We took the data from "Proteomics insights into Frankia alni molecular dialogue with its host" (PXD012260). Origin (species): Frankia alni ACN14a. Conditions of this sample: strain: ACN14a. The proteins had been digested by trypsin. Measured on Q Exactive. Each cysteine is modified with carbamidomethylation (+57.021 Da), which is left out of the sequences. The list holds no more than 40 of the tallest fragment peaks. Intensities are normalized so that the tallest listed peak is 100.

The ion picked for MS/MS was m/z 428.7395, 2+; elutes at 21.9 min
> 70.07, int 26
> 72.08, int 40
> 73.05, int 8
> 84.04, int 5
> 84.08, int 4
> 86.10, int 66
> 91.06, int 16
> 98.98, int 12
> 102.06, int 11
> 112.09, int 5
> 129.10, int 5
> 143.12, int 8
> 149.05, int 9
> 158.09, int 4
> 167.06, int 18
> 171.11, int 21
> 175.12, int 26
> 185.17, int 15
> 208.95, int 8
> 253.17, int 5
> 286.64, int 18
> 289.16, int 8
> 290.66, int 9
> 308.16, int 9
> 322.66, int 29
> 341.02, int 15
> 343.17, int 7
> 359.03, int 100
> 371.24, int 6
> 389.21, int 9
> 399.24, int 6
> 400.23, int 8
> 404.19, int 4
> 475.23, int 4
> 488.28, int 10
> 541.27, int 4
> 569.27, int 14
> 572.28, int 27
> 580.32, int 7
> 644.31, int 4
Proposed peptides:
- VAIPADGGR at M+1 (prob. 90%)
Mods: none | Calculated mass: 854.4610 Da | Matched intensity: 42% | Residues the ladder does not order: V1-A2
Peaks accounted for: 70.07 -> imm(P) | 72.08 -> imm(V) | 86.10 -> imm(L/I) | 112.09 -> imm(R-17) | 143.12 -> a2 | 158.09 -> y1-17 | 171.11 -> b2 | 175.12 -> y1 | 286.64 -> y6^2 | 289.16 -> y3 | 404.19 -> y4 | 475.23 -> y5 | 572.28 -> y6